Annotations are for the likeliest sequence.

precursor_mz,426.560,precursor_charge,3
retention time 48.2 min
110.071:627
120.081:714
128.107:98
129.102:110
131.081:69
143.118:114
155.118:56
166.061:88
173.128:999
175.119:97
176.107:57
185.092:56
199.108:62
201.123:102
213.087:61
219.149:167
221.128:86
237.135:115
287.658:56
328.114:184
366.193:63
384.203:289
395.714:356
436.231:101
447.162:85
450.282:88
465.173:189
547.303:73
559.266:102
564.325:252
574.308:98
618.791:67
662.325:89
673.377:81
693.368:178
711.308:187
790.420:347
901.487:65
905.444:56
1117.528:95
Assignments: 175.119 -> y1; 574.308 -> y4; 287.658 -> y4++; 673.377 -> y5; 901.487 -> y7; 221.128 -> a2; 110.071 -> imm. H; 120.081 -> imm. F
Potential peptides:
1. FTQEVVHYVR	probable, 90%
PTMs: none | Molecular formula: C59H88N16O16 | Monoisotopic mass: 1276.6564 Da | Explained intensity: 27% | Backbone bonds with an ion: 4 of 9 | Neutral mass: 1276.658 Da
Probably co-isolated: TVFVHPDDPENFRK, 4+, precursor 425.97. Ions: 201.123 -> b2; 450.282 -> y3; 564.325 -> y4; 693.368 -> y5; 790.420 -> y6; 905.444 -> y7; 1117.528 -> y9

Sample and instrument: Proteins were subjected to digestion with trypsin. Precursors were fragmented using HCD; instrument: Orbitrap Exploris 480.